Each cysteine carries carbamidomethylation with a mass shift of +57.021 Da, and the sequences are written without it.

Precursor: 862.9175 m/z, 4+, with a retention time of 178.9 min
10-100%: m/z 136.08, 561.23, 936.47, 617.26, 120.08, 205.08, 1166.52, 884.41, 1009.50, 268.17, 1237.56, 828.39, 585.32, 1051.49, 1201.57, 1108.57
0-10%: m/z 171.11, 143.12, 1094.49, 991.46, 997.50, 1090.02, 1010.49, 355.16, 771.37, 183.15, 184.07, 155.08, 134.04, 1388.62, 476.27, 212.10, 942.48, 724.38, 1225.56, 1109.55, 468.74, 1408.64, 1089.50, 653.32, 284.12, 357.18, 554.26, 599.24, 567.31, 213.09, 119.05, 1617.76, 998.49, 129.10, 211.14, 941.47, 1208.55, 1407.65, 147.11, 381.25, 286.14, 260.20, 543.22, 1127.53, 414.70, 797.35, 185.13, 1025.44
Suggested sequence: VN[Deamidated]GGPAGVGLDAVYPGGSFDPLGLADDPDTFSELK
Assignment confidence: 85%
Monoisotopic mass: 3447.6358 Da
Protein: Chlorophyll a-b binding protein, chloroplastic (D9Q98_006051, A0A9D4Z0X1)
Peak assignments: y1 147.11, y2 260.20, y4 476.27, y6 724.38, y8 936.47, y8++ 468.74, y9 1051.49, y10 1166.52, y11 1237.56, y13 1407.65, y21++ 1089.50, y33++ 1617.76, b7 554.26, b8 653.32, b12 1009.50, b13 1108.57, y1-H2O 129.10, GL-CO internal 143.12, GP internal 155.08, GL internal 171.11, PL-CO internal 183.15, LA internal 185.13, PL internal 211.14, GGP internal 212.10, DP internal 213.09, PLG internal 268.17, GLD internal 286.14, GLDA internal 357.18, PLGL internal 381.25, PGGSFD internal 561.23, PLGLAD internal 567.31, F immonium 120.08, Y immonium 136.08, y13 isotope 1408.64

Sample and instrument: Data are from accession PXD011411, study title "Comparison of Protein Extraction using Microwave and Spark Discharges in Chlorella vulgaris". The analysed material came from Chlorella vulgaris. Sample conditions: material: whole cells; treatment: spark discharge; extract: pellet; time: directly processed. Proteolysis: trypsin. The instrument was Q Exactive, and the fragmentation method was HCD.